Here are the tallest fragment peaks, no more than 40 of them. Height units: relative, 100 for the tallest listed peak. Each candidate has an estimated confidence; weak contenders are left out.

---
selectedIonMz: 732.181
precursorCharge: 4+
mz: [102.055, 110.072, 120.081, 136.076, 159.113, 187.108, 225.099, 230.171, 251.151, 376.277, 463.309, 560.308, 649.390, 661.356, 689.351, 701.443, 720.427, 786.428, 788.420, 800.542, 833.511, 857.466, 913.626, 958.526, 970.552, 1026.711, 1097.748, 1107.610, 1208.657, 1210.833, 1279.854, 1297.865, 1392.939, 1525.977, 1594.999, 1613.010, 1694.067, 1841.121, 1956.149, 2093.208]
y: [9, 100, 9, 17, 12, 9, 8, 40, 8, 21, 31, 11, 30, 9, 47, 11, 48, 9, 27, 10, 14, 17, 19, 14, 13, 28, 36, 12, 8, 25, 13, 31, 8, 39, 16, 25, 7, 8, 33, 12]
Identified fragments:
376.277  y1 +K[+229.1629]
463.309  y2 +S
649.390  y3 +W
720.427  y4 +A
833.511  y5 +L
800.542  b3 +[+229.1629]-NVK[+229.1629]
913.626  b4 +L
1026.711  b5 +I
1097.748  b6 +A
1210.833  b7 +L
1297.865  b8 +S
1525.977  b10 +ID
1613.010  b11 +S
1841.121  b13 +VE
1956.149  b14 +D
2093.208  b15 +H
1279.854  b8-H2O
1392.939  b9-H2O
1594.999  b11-H2O
1694.067  b12-H2O
159.113  SV-CO internal
187.108  SV internal
251.151  HL internal
102.055  E immonium
110.072  H immonium
230.171  whole tag
Proposed sequence: [+229.1629]-NVK[+229.1629]LIALSIDSVEDHLAWSK[+229.1629] (confident)
Mods: a TMT 6/10/11-plex tag on the N-terminus, a TMT 6/10/11-plex tag on K3 and a TMT 6/10/11-plex tag on K20
Calculated monoisotopic mass: 2924.6944 Da
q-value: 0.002
Taxon: Homo sapiens
Precursor neutral mass: 2924.695 Da
Order taken from the database: N1-K3, I9-D10, V12-E13

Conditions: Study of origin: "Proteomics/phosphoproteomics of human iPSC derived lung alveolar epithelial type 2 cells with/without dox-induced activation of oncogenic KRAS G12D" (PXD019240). The analysed material came from Homo sapiens. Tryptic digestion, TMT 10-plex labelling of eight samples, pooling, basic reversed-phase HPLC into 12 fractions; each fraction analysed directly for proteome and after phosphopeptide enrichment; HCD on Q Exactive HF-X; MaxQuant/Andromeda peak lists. Conditions of this sample: strain: iPSC line with NKX2-1 GFP and SFTPC tdTomato reporters; material: iPSC-derived alveolar epithelial type 2 cells; genotype: doxycycline-inducible KRAS G12D in AAVS1; extract: whole proteome; tmt mix: doxycycline vs vehicle. Peptides were generated by digestion with trypsin. Instrument = Q Exactive HF-X. Fragments with a clear isotope pattern were recalculated as singly charged ions.